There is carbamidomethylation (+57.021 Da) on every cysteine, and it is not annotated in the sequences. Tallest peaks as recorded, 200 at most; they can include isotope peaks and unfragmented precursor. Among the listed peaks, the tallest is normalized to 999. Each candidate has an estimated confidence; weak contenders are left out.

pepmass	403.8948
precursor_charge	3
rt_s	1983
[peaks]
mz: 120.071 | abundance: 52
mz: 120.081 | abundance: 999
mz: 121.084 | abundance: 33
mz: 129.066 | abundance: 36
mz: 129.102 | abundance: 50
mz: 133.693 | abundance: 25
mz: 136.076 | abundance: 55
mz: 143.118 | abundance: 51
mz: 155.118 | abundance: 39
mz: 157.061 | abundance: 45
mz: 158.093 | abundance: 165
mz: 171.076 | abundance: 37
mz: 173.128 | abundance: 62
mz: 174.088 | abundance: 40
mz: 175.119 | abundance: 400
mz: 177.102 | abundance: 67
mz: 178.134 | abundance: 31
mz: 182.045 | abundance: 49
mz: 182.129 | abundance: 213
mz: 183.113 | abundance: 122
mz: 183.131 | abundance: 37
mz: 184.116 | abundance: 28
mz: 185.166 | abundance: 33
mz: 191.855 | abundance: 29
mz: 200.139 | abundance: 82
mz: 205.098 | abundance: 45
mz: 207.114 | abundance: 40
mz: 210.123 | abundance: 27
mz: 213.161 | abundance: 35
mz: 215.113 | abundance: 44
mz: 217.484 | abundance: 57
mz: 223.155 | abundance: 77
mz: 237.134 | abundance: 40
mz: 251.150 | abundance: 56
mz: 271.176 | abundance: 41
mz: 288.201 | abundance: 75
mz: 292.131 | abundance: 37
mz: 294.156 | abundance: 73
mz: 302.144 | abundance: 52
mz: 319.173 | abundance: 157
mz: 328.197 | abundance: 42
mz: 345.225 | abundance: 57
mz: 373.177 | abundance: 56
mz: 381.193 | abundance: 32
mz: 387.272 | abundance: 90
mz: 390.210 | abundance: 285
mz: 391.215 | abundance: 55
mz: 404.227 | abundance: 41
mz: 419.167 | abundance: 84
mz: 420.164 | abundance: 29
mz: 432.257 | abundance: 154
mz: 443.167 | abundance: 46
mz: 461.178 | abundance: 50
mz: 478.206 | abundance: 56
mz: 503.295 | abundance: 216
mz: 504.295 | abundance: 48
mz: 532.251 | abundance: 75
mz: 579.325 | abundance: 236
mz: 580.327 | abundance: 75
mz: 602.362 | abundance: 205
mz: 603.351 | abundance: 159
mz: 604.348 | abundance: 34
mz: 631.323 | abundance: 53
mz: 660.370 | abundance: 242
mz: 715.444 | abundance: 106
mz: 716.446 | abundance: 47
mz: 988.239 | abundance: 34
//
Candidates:
  NSGVHIVLASGR - confident
Modifications: none; Error: +0.0 ppm; Backbone bonds with an ion: 6 of 11; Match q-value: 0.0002; From protein: Phosphatase (yidA, B4EYB2); Measured neutral mass: 1208.663 Da
Assigned peaks:
y1-NH3: 158.093
a2: 174.088
y1: 175.119
y2-NH3: 215.113
internal-GVH: 294.156
y3-NH3: 302.144
y3: 319.173
y4: 390.210
y4 isotope: 391.215
b5-NH3: 478.206
y5: 503.295
y5 isotope: 504.295
y6: 602.362
y7: 715.444
y7 isotope: 716.446

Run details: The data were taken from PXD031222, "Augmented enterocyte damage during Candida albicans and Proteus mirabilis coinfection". Species in the dataset: Candida albicans and Proteus mirabilis HI4320. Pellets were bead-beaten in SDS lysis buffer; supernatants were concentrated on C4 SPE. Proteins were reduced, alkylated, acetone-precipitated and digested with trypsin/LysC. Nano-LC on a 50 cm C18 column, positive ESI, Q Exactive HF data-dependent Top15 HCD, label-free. Recorded for this sample: strain: HI4320; medium: KBM cell culture medium; treatment: none (unconditioned medium); time: 5 h. Protease: trypsin. Analysis was carried out on Q Exactive HF.